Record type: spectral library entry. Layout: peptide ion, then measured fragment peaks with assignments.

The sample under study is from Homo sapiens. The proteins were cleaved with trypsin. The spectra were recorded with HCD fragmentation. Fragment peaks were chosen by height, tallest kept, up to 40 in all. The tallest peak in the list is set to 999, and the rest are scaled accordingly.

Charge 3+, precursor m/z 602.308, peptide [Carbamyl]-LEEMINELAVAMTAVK
123.080 ... 101
129.102 ... 819 a1
133.085 ... 276
143.117 ... 106
147.113 ... 107 y1
157.097 ... 559 b1
177.112 ... 100
215.140 ... 90 internal EL-CO
217.136 ... 109
228.133 ... 120 internal IN
243.133 ... 149 internal EL
244.092 ... 241 internal NE
246.180 ... 144 y2
259.091 ... 280 internal EE
261.089 ... 87 internal EM
286.143 ... 183
304.131 ... 86 internal AMT
317.217 ... 133 y3
357.177 ... 272 internal INE
372.121 ... 86 internal EEM-H2O
372.174 ... 167
390.131 ... 138 internal EEM
415.180 ... 518 b3
418.264 ... 257 y4
474.236 ... 139
488.215 ... 85 internal EMIN
503.215 ... 131 internal EEMI
545.272 ... 91
546.218 ... 227 b4
549.304 ... 396 y5
620.340 ... 963 y6
659.304 ... 125 b5
719.408 ... 701 y7
746.296 ... 93
790.445 ... 999 y8
859.381 ... 213
902.387 ... 212 b7
903.534 ... 242 y9
1032.573 ... 113 y10
1146.613 ... 200 y11
Probability: 0.99

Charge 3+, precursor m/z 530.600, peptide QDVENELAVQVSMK
129.103 ... 137 y1-H2O
130.086 ... 50 y1-NH3
136.076 ... 59
143.118 ... 156 internal AV-CO
147.113 ... 167 y1
157.134 ... 72 internal LA-CO
171.113 ... 60 internal AV
185.128 ... 60 internal LA
201.123 ... 195
226.082 ... 71 b2-H2O
228.134 ... 136 internal VQ
244.092 ... 221 b2
253.141 ... 319
278.153 ... 63 y2
298.140 ... 137
299.172 ... 186 internal AVQ
301.141 ... 83
322.187 ... 61
325.152 ... 47 b3-H2O
343.160 ... 216 b3
365.186 ... 334 y3
373.135 ... 69 internal ENE
398.237 ... 47 internal AVQV
454.192 ... 76 b4-H2O
464.253 ... 344 y4
472.203 ... 138 b4
568.234 ... 77 b5-H2O
574.304 ... 136 y5-H2O
575.284 ... 249 y5-NH3
586.250 ... 214 b5
587.242 ... 84
592.312 ... 405 y5
691.381 ... 663 y6
697.279 ... 312 b6-H2O
698.266 ... 479 b6-NH3
715.291 ... 543 b6
762.419 ... 999 y7
831.384 ... 51
875.499 ... 142 y8
1201.640 ... 48
Probability: 0.99

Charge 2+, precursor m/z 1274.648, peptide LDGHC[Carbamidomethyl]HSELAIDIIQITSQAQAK
328.199 ... 180 y3-H2O
329.182 ... 170 y3-NH3
346.209 ... 296 y3
395.204 ... 187 a4
417.246 ... 661 y4
423.199 ... 242 b4
545.306 ... 237 y5
583.230 ... 430 b5
632.338 ... 596 y6
674.802 ... 320 b12^2+
692.293 ... 212 a6
720.289 ... 408 b6
731.344 ... 252 b13^2+
733.385 ... 999 y7
807.322 ... 283 b7
846.470 ... 441 y8
851.916 ... 256 b15^2+
936.365 ... 445 b8
957.505 ... 167 y9-NH3
974.529 ... 588 y9
1049.448 ... 598 b9
1087.615 ... 394 y10
1120.485 ... 778 b10
1160.591 ... 657 y21^2+
1200.698 ... 478 y11
1201.725 ... 164
1202.095 ... 186
1233.570 ... 588 b11
1265.644 ... 459 parent-H2O^2+
1315.725 ... 550 y12
1348.598 ... 623 b12
1428.811 ... 271 y13
1461.681 ... 384 b13
1499.846 ... 403 y14
1574.766 ... 419 b14
1612.930 ... 218 y15
1702.827 ... 226 b15
1815.915 ... 230 b16
1829.008 ... 229 y17
1966.072 ... 151 y18
Probability: 0.99

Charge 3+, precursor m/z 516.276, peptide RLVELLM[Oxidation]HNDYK
102.056 ... 138 imm. E
110.072 ... 720 imm. H
120.081 ... 224
129.103 ... 720 y1-H2O
130.066 ... 743
130.087 ... 447 y1-NH3
131.118 ... 183
136.076 ... 464 imm. Y
147.113 ... 654 y1
159.066 ... 275
170.060 ... 138
175.119 ... 121
246.127 ... 158
274.123 ... 230
292.166 ... 123 y2-H2O
310.177 ... 961 y2
367.137 ... 253 internal HND
369.261 ... 154 b3
450.174 ... 160
458.791 ... 125
494.941 ... 207 parent-CH4SO^3+
498.304 ... 860 b4
529.810 ... 170
539.248 ... 143 y4
578.810 ... 206
583.394 ... 185 a5
587.323 ... 986
611.389 ... 999 b5
619.323 ... 559 b10^2+
646.353 ... 277
676.307 ... 277 y5
696.478 ... 217 a6
724.473 ... 599 b6
759.343 ... 310 y6-CH4SO
759.437 ... 375
779.513 ... 111
807.511 ... 325 b7-CH4SO
823.341 ... 135 y6
871.509 ... 193 b7
919.467 ... 150
Probability: 0.99